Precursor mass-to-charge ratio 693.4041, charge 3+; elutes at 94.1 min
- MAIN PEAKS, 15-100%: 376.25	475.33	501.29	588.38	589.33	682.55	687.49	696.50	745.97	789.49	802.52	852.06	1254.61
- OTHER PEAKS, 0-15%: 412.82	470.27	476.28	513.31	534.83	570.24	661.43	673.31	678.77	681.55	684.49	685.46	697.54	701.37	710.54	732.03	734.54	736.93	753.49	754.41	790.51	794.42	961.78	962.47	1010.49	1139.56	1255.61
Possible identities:
  (+229.16)-TGLPPVTDEN(+0.98)HVIVK(+229.16), high, 99%
Modifications: a TMT 6/10/11-plex tag on the N-terminus, deamidation on N10 and a TMT 6/10/11-plex tag on K15
Calculated mass: 2077.1825 Da
Mass error: +3.8 ppm
Backbone bonds with an ion: 9 of 14
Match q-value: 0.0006
From protein: Microtubule-associated protein 2 (MAP2, P11137)
Position in protein: 845-859
Protein's organism: Homo sapiens
Observed mass: 2077.190 Da
Ions assigned: 376.25 (y1 +K(+229.16)) | 475.33 (y2 +V) | 588.38 (y3 +I) | 687.49 (y4 +V) | 412.82 (y5 2+ +H) | 470.27 (y6 2+ +N(+0.98)) | 534.83 (y7 2+ +E) | 789.49 (y12 2+) | 501.29 (b3 +(+229.16)-TGL) | 794.42 (b6 +PPV) | 1010.49 (b8 +TD) | 1139.56 (b9 +E) | 1254.61 (b10 +N(+0.98)) | 696.50 (b11 2+ +H) | 745.97 (b12 2+ +V) | 802.52 (b13 2+ +I) | 852.06 (b14 2+ +V) | 732.03 (y11-H2O 2+) | 736.93 (b12-H2O 2+) | 476.28 (y2 iso1) | 589.33 (y3 iso1) | 1255.61 (b10 iso1)

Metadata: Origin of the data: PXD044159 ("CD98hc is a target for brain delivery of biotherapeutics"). Sample origin: Homo sapiens. Proteins were subjected to digestion with trypsin. The mass spectrometer used was Orbitrap Fusion, with CID as the fragmentation method. Expect fragment mass errors of up to 0.5 m/z.